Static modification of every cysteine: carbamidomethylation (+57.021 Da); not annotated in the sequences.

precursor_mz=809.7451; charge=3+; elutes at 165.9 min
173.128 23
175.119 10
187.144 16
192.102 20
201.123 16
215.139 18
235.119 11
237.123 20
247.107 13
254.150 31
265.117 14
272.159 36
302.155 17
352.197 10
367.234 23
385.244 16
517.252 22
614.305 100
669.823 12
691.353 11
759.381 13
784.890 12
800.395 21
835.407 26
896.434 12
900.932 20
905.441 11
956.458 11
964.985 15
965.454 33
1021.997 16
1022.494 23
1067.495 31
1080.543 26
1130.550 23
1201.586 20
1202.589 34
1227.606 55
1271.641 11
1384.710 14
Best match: GITLIEMAEIEPPHHELNPMR [99%]
Formula: C106H171N29O32S2
Share of listed intensity explained: 61%
Backbone bonds with an ion: 11 of 20
Observed mass: 2426.213 Da
Stretches of unproven order: G1-T3, A8-E11, P13-H14, E16-L17, N18-M20
Peak identities: 175.119 [y1], 187.144 [IT-CO internal], 215.139 [IT internal], 235.119 [PH internal], 254.150 [b3-H2O], 272.159 [b3], 367.234 [b4-H2O], 385.244 [b4], 517.252 [y4], 614.305 [y10++], 669.823 [y11-H2O++], 759.381 [y6], 835.407 [y14++], 896.434 [y7], 900.932 [y15++], 956.458 [y16-H2O++], 965.454 [y16++], 1021.997 [y17++], 1022.494 [y17++ isotope], 1130.550 [y9], 1227.606 [y10]

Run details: Organism: Homo sapiens. For these spectra the fragmentation method was HCD.